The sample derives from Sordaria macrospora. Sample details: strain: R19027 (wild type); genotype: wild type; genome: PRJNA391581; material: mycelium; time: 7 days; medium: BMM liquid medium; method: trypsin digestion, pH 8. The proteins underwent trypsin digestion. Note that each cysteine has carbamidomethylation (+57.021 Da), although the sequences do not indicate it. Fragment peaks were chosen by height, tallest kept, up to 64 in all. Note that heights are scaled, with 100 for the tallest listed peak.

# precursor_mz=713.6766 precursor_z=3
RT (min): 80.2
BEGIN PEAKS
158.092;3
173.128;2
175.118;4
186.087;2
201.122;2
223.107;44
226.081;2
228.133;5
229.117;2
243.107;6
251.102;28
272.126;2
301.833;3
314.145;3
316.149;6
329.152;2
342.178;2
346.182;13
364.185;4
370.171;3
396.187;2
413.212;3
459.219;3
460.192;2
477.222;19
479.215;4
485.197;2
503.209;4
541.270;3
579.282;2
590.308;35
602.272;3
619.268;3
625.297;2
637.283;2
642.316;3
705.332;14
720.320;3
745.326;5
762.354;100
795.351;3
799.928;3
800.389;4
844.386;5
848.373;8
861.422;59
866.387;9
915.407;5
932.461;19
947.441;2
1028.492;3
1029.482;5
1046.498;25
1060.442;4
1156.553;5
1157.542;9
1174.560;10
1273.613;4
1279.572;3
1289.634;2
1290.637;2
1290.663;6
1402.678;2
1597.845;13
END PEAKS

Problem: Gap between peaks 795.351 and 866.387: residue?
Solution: Observed 71.036, residue mass 71.037, matched to alanine (A).

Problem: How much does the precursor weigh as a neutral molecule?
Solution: M = (m/z − 1.00728) × 3 = 2138.008 Da.

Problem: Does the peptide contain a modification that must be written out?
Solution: Yes, deamidation on N16.

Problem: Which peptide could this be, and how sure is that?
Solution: SYIDSATGAVQNAVGN[+0.9840]IMGNR (prob. 99%)

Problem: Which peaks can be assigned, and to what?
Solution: 158.092 = y1-NH3+, 175.118 = y1+, 186.087 = internal NA, 201.122 = internal ID-CO, 223.107 = a2+, 228.133 = internal VQ, 229.117 = internal ID, 243.107 = internal QN, 251.102 = b2+, 314.145 = internal QNA, 316.149 = internal IDS, 329.152 = y3-NH3+, 342.178 = internal VQN, 346.182 = y3+, 364.185 = b3+, 413.212 = internal AVQN, 460.192 = y4-NH3+, 477.222 = y4+, 479.215 = b4+, 590.308 = y5+, 619.268 = b6-H2O+, 637.283 = b6+, 705.332 = y6+, 720.320 = b7-H2O+, 745.326 = y7-NH3+, 762.354 = y7+, 795.351 = b8+, 848.373 = b9-H2O+, 861.422 = y8+, 866.387 = b9+, 932.461 = y9+, 947.441 = b10-H2O+, 1029.482 = y10-NH3+, 1046.498 = y10+, 1157.542 = y11-NH3+, 1174.560 = y11+